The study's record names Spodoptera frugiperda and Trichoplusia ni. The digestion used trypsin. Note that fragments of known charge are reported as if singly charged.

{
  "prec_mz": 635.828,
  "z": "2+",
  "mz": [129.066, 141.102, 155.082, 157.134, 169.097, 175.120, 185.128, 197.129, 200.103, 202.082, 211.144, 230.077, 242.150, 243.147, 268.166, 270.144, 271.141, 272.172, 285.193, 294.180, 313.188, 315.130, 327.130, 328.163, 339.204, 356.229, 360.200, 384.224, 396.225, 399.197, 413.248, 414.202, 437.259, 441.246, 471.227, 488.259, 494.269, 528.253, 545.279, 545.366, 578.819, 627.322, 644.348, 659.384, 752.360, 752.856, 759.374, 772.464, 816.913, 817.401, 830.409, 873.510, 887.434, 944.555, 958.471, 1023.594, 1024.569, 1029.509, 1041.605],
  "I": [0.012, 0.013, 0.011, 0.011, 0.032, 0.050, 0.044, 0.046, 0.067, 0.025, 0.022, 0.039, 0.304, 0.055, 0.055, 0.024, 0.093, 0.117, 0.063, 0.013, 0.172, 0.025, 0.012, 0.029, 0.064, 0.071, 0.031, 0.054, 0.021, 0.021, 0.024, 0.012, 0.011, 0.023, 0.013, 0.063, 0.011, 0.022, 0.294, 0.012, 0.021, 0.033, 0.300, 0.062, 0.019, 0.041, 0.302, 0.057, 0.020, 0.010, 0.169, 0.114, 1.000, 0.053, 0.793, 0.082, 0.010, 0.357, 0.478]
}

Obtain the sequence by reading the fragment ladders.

The precursor m/z of 635.828 at charge 2+ translates to a neutral mass of 1269.641 Da.

From a start of water plus a proton (19.018), the y ions read from the C-terminal end:
y1 175.120: +156.102 = R
y3 360.200: +185.080 = possibly A + N, or G + Q
y(n) 488.259: +128.059 = possibly Q, or A + G
y(n) 545.279: +57.020 = G
y(n) 644.348: +99.069 = V
y(n) 759.374: +115.026 = D
y(n) 830.409: +71.035 = A
y(n) 887.434: +57.025 = G
y(n) 958.471: +71.037 = A
y(n) 1029.509: +71.038 = A
Interval from the last y ion to the full peptide (MH+): 241.14 = possibly L/I + Q

b ladder, read from the N-terminal end, beginning with a proton (1.007):
b(n) 129.066: +128.059 = possibly Q, or A + G
b(n) 242.150: +113.084 = L/I
b(n) 313.188: +71.038 = A
b(n) 384.224: +71.036 = A
b(n) 441.246: +57.022 = G

Together the steps give {128.059}LAAGADVG{128.059}{185.080}R, with each open stretch written as its mass. Leu and Ile weigh the same, so both are written L.

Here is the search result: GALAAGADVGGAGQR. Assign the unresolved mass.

The gap of 128.059 is GA, calculated 128.059.
The gap of 128.059 is GA, calculated 128.059.
The gap of 185.080 is GQ, calculated 185.080.
The peptide's calculated mass is 1269.643 Da.

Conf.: 0.99
What each peak is: 129.066 (b2), 157.134 (internal AL-CO), 175.120 (y1), 185.128 (internal AL), 200.103 (internal AAG), 242.150 (b3), 271.141 (internal AAGA), 285.193 (a4), 313.188 (b4), 315.130 (internal AGAD), 356.229 (a5), 360.200 (y3), 384.224 (b5), 413.248 (a6), 441.246 (b6), 471.227 (y5-NH3), 488.259 (y5), 494.269 (b7-H2O), 528.253 (y6-NH3), 545.279 (y6), 644.348 (y7), 759.374 (y8), 830.409 (y9), 887.434 (y10), 958.471 (y11), 1029.509 (y12)